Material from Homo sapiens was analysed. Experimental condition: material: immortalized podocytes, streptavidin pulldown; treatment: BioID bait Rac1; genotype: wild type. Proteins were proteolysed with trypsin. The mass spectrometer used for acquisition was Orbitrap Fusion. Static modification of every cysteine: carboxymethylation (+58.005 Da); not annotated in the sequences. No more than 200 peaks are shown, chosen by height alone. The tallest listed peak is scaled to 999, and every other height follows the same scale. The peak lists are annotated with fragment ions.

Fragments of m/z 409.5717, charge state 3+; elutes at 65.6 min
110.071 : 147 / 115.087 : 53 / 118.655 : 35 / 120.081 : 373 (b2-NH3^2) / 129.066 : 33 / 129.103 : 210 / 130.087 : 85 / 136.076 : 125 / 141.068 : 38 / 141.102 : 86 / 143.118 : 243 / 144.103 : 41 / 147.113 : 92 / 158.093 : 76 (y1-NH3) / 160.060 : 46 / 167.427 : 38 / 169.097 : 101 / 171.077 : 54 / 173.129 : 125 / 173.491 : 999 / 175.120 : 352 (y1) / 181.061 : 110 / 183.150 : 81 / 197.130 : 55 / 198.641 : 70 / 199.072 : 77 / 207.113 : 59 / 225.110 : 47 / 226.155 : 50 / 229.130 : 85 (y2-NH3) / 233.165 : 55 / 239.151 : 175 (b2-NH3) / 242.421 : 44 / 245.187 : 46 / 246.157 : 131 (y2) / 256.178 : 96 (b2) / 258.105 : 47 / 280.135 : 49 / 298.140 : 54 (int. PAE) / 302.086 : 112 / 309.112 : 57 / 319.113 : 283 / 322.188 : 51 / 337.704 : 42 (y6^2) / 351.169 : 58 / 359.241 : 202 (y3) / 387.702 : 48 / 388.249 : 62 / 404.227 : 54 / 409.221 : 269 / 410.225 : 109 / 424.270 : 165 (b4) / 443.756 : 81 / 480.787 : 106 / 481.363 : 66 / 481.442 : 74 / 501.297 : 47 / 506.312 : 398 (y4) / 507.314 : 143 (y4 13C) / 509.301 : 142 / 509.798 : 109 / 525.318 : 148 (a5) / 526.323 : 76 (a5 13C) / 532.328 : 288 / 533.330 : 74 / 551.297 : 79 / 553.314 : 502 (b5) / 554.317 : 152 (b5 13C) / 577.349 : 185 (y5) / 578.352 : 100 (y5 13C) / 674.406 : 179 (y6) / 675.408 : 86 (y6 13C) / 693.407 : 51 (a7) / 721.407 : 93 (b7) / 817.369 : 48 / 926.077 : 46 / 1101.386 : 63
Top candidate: VRPAEPAFLAR
Confidence in the match: 0.99
Not ruled out: nothing close
Mods: none | Precursor mass error: +0.1 ppm | Explained intensity: 41% | Protein: Uncharacterized protein KIAA1143 (KIAA1143, Q96AT1) | Protein's organism: Homo sapiens | Precursor neutral mass: 1225.693 Da | Termini: one end was not made by the enzyme | Residues whose order the peaks leave open: V1-R2, P3-A4